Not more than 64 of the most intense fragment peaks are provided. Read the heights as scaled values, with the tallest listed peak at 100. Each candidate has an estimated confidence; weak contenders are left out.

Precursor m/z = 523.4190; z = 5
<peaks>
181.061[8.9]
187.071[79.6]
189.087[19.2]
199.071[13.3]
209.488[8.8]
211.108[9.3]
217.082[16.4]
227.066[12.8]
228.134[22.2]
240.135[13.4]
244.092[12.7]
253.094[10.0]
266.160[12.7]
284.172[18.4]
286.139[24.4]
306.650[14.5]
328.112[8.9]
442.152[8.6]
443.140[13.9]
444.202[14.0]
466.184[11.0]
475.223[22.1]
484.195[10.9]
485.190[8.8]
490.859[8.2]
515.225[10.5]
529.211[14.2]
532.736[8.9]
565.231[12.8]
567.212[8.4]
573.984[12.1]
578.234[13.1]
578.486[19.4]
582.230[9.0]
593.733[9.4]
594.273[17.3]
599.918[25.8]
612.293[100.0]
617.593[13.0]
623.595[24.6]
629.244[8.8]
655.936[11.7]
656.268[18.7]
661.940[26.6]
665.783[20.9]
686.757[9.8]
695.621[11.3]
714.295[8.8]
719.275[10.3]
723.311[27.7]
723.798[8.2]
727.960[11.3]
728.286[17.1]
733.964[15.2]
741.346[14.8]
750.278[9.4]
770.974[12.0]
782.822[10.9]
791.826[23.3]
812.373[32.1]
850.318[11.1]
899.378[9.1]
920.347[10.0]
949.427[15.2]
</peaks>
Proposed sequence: DAVQDTDASQHDHEDHAEPAC[+57.0215]HK (99%)
PTMs: carbamidomethylation on C21
Precursor error: +0.2 ppm
Bonds covered: 15 of 22
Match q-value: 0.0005
Observed mass: 2612.059 Da
Cleavage: one end was not made by the enzyme
Peaks accounted for: y5 (612.293); b2 (187.071); y7 (812.373); y17+++ (661.940); y15+++ (599.918); y16+++ (623.595); b3 (286.139); y13++ (791.826); internal VQ (228.134); y8++ (475.223); y11++ (665.783); internal DT-CO (189.087); y2 (284.172); internal DT (217.082); y19+++ (733.964); y8 (949.427); y5++ (306.650); y3 (444.202); internal DT-H2O (199.071); y2-H2O (266.160); internal QD (244.092); y18+++ (695.621); internal PAC[+57.0215]H (466.184); y13-H2O++ (782.822); internal HD (253.094); y15++ (899.378); y9++ (532.736); y12-H2O++ (714.295)

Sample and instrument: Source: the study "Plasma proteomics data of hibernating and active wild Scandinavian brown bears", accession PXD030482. Sample from Ursus arctos arctos. Conditions of this sample: material: blood plasma (EDTA); extract: 50K MWCO filter permeate. The protease used was trypsin. Fragmentation was carried out by HCD, with Q Exactive HF as the instrument.